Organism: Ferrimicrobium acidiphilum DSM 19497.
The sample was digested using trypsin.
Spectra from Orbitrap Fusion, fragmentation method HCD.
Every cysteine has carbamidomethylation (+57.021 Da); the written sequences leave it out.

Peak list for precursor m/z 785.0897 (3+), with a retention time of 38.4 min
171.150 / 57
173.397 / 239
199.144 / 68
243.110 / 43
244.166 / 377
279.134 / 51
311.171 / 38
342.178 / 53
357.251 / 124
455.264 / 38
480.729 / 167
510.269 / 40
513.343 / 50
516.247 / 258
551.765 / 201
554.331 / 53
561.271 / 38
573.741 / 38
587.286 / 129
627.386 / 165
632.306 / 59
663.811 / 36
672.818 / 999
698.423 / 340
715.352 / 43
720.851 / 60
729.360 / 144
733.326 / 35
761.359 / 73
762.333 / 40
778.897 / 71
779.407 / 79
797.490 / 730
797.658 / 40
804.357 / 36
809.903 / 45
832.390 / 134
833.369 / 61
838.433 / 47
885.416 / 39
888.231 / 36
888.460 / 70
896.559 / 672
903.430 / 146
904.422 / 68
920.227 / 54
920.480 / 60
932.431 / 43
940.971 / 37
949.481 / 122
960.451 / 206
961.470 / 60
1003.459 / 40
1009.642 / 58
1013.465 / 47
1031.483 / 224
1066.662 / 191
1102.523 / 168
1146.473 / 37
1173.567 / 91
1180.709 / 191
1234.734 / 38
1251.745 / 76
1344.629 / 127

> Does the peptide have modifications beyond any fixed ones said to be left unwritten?
Yes. To report: oxidation on M5.

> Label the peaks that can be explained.
mz,ion
244.17,y2 +PK
357.25,y3 +I
513.34,y5 +GV
627.39,y6 +N
698.42,y7 +A
797.49,y8 +V
896.56,y9 +V
1009.64,y10 +L
1066.66,y11 +G
1180.71,y12 +N
1251.75,y13 +A
199.14,b2 +VV
561.27,b6
632.31,b7 +A
761.36,b8 +E
832.39,b9 +A
903.43,b10 +A
960.45,b11 +G
1031.48,b12 +A
1102.52,b13 +A
1173.57,b14 +A
1344.63,b16 +NG
1234.73,y13-17
885.42,b10-18
1013.47,b12-18
171.15,a2
779.41,parent-17^3
243.11,int ANG
342.18,int VANG

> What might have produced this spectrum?
VVGSM[Oxidation]AAEAAGAAANGLVVANGVIPK
Estimated probability: 0.99
Other contenders: -

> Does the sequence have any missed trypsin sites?
Missed sites: 0.

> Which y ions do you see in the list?
y2, y3, y5, y6, y7, y8, y9, y10, y11, y12 and y13.